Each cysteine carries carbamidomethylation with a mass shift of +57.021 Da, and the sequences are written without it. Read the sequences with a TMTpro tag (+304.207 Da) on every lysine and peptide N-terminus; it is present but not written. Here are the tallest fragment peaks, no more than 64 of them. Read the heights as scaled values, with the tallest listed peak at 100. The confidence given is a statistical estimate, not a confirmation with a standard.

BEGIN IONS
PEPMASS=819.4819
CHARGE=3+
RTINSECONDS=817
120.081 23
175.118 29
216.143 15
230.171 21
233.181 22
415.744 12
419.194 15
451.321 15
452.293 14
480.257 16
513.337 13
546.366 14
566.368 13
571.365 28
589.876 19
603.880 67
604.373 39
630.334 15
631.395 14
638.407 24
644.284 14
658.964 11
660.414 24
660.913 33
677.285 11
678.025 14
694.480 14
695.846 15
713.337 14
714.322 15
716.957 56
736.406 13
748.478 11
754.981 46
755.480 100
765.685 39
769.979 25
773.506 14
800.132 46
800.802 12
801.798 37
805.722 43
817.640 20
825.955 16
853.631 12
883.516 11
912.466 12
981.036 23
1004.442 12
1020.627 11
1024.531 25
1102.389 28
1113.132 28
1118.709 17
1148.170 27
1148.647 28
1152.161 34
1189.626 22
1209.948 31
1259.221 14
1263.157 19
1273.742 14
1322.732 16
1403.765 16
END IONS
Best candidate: KLGNNALLLNSVMSAFR [0.90]
Modified residues: only the fixed ones
Elemental formula: C97[13C]14H188N26[15N]4O29S
Share of listed intensity explained: 19%
Bond coverage: 6 of 16
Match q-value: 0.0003
Protein: VPS35 endosomal protein-sorting factor-like (VPS35L, Q7Z3J2)
Location: 420-436
Precursor neutral mass: 2455.424 Da
Stretches of unproven order: K1-A6, N10-M13, S14-F16
Fragment assignments: y(1) 175.118, y(4) 480.257, y(9) 1024.531, b(6)^2 603.880, b(7)^2 660.414, b(8)^2 716.957, b(9)^2 773.506, imm F 120.081, b(7)^2+i 660.913

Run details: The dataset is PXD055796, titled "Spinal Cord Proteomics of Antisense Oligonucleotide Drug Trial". The sample was prepared from Homo sapiens. Proteolytic enzyme: trypsin. Instrument: Orbitrap Astral; fragmentation: HCD.